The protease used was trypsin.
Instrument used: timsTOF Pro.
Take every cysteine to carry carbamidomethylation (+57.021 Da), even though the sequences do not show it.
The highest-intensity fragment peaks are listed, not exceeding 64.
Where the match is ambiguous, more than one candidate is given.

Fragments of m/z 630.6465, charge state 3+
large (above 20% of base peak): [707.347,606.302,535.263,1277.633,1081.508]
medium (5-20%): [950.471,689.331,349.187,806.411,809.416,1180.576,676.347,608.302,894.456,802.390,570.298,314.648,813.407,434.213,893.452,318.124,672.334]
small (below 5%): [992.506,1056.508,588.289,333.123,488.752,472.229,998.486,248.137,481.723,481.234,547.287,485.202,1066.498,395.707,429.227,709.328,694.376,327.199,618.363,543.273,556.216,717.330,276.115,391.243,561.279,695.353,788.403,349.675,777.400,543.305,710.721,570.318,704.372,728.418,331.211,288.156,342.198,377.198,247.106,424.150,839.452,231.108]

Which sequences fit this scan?
YTYGKPVMGSVTATVCR
Confidence: 99%

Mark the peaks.
- y6, 707.347
- y5, 606.302
- y4, 535.263
- y12, 1277.633
- y10, 1081.508
- y9, 950.471
- y6-H2O, 689.331
- internal-YGK, 349.187
- y7, 806.411
- b7, 809.416
- y11, 1180.576
- y15++, 813.407
- y3, 434.213
- y8, 893.452
- y2-NH3, 318.124
- y5-H2O, 588.289
- b4, 485.202
- b10-H2O, 1066.498
- y7-H2O, 788.403
- internal-SVT, 288.156
- b2-H2O, 247.106